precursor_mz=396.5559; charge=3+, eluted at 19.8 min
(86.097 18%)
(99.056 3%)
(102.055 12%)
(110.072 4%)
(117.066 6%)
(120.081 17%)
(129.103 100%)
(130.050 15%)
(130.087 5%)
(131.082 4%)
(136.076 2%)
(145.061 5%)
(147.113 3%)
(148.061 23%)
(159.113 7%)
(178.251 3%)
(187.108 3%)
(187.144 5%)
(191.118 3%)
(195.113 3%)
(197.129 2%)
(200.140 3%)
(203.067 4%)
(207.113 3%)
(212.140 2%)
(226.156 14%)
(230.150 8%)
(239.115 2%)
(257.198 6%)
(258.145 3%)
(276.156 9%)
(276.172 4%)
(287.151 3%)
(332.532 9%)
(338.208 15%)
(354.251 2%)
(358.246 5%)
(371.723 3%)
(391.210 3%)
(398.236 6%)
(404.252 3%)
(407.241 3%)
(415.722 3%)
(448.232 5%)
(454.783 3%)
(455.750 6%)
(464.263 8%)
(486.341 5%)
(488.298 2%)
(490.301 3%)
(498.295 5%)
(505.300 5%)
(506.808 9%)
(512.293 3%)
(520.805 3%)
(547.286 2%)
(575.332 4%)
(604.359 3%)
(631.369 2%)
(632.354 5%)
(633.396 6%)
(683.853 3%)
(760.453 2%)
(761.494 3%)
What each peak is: [(86.10, "imm L/I"), (102.06, "imm E"), (120.08, "imm F"), (130.05, "y1-H2O"), (148.06, "y1"), (371.72, "b6²⁺"), (398.24, "b7-H2O²⁺"), (407.24, "b7²⁺"), (455.75, "b8-NH3²⁺"), (464.26, "b8²⁺"), (512.29, "b9-NH3²⁺"), (520.81, "b9²⁺")]
ID: (pyro)-QAKRFKANLE (strong, 90%)
Mods: cyclisation to pyroglutamate on the N-terminus
Precursor mass error: +0.0 ppm
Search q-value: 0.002
Source protein: Myosin-10 (MYH10, P35580)
Position in protein: 1214-1223
Taxon: Homo sapiens
Observed mass: 1186.646 Da

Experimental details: This one is from Homo sapiens. Experimental condition: material: cell lysate affinity pull-down; extract: anti-HA pull-down. Proteins were digested with Glu-C. Mass spectrometer Orbitrap Fusion Lumos, fragmentation HCD.